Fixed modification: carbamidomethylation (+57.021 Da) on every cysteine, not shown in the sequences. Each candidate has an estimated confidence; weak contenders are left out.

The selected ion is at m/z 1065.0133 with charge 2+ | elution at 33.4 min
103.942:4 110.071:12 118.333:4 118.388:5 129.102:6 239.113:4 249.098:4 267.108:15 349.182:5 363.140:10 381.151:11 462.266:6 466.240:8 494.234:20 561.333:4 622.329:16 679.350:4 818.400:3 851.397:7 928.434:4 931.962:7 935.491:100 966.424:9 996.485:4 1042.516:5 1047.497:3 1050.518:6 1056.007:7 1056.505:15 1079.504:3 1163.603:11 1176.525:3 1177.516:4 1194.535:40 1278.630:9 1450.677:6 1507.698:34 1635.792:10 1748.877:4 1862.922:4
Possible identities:
  HENLKGGDDLDPNYVLSSR (confident)
Formula: C90H141N27O33
Share of listed intensity explained: 93%
Backbone bonds with an ion: 13 of 18
Observed mass: 2128.012 Da
Order taken from the database: G7-D8, P12-Y14, S17-R19
Annotated peaks: y8 935.49, b11 1194.54, y14 1507.70, b4 494.23, b5 622.33, b2 267.11, prec-NH3++ 1056.51, Imm-H 110.07, b3 381.15, y10 1163.60, y15 1635.79, b3-H2O 363.14, b9 966.42, y11 1278.63, a4 466.24, y17++ 931.96, prec-H2O++ 1056.01, b8 851.40, y9 1050.52, y13 1450.68, y4 462.27, y3 349.18, y5 561.33, y18++ 996.49, b6 679.35, y17 1862.92, a2 239.11, y16 1748.88, b11-NH3 1177.52, b2-H2O 249.10, b11-H2O 1176.53, b10 1079.50, y15++ 818.40

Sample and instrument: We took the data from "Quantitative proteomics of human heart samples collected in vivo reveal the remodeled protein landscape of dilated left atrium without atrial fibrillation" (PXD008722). The sample was sourced from Homo sapiens. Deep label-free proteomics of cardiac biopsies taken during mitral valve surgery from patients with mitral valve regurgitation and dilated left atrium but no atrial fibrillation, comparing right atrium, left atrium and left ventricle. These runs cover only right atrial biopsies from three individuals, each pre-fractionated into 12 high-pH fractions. Conditions of this sample: material: right atrium biopsy; clinical group: mitral valve regurgitation; fraction: 2. Enzymatic digestion was performed using trypsin. Tandem mass spectra were obtained on Q Exactive by means of HCD fragmentation.